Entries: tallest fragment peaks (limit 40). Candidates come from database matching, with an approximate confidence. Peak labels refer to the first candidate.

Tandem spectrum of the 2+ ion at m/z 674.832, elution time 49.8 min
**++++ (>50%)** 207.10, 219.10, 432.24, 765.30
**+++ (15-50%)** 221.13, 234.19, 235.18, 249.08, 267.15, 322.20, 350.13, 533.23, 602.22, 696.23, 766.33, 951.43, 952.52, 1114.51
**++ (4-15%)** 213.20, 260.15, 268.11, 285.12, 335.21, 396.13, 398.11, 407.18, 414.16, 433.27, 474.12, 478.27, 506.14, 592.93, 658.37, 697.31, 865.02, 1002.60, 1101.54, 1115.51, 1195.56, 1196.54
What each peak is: y2 at 260.15 | y4 at 474.12 | y5 at 602.22 | y6 at 765.30 | y7 at 951.43 | y8 at 1114.51 | b2 at 235.18 | b3 at 398.11 | a2 at 207.10 | y6 13C at 766.33 | y7 13C at 952.52 | y8 13C at 1115.51
Candidate peptides:
1) SFYWYQDVIK (0.99)
Modified residues: none | Theoretical neutral mass: 1347.6499 Da | Matched intensity: 42% | Backbone bonds with an ion: 6 of 9 | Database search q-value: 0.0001 | From protein: Aryl-phospho-beta-D-glucosidase BglC (bglC, P42403) | Location: 462-471 | Measured neutral mass: 1347.649 Da | Order not fixed by the main ion series: S1-F2, D7-V8, I9-K10

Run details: Origin (species): Bacillus subtilis subsp. subtilis NCIB 3610 = ATCC 6051 = DSM 10. Sample details: strain: NCIB 3610; material: pellicle biofilm cells; time: 28 h. Peptides were produced with trypsin as the protease. Fragmentation mode: HCD. MS2 resolution: low (0.5 m/z tolerance).